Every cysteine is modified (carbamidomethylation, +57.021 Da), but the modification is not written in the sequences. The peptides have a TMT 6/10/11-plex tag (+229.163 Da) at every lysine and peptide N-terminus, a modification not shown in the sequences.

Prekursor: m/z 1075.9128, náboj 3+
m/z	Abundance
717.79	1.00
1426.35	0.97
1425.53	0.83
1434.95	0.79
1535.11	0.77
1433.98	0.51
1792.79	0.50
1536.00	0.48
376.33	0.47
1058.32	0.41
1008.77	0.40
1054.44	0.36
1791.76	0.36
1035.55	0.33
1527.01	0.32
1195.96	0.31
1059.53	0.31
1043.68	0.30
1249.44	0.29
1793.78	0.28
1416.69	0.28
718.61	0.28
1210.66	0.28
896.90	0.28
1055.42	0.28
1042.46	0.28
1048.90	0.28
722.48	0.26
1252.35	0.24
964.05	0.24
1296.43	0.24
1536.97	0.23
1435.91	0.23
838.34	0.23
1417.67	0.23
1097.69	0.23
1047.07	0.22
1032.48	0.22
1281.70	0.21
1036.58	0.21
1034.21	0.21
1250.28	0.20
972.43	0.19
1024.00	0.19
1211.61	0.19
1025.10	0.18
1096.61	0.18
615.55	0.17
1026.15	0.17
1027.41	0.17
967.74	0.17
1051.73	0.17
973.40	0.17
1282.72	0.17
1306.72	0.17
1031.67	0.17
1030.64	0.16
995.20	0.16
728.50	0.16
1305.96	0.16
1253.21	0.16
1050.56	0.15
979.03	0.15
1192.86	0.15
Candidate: QGSLINSFKPSGPTAASCQLSSGDK selected as M+1
Chance of being right: 0.40
Could also be: QGSLIN(deam)SFKPSGPTAASCQLSSGDK (0.20); QGSLINSFKPSGPTAASCQ(deam)LSSGDK (0.15)
Observed mass: 3224.717 Da (M+1 peak)
Fragment assignments (top candidate): 376.33 is y1 | 615.55 is b4 | 722.48 is y5 | 728.50 is b5 | 838.34 is b12²⁺ | 896.90 is y16²⁺ | 972.43 is b15²⁺ | 1051.73 is b17²⁺ | 1195.96 is b19²⁺ | 1210.66 is y9 | 1211.61 is y9 isotope | 1249.44 is y20²⁺ | 1252.35 is b20²⁺ | 1281.70 is y10 | 1282.72 is y10 isotope | 1305.96 is y21²⁺ | 1425.53 is b24²⁺ | 1433.98 is b9 | 1791.76 is y16

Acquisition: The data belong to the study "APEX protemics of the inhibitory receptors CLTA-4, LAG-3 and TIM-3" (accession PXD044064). Sample: Mus musculus. The sample: strain: CL4 TCR transgenic BALB/c; material: CD8+ cytotoxic T cells; medium: IL-2 medium; extract: streptavidin pull-down of APEX2 biotinylated proteins. The proteins underwent trypsin digestion. Precursors were fragmented using CID; instrument: Orbitrap Fusion. The fragment scans are low resolution (about ±0.5 m/z).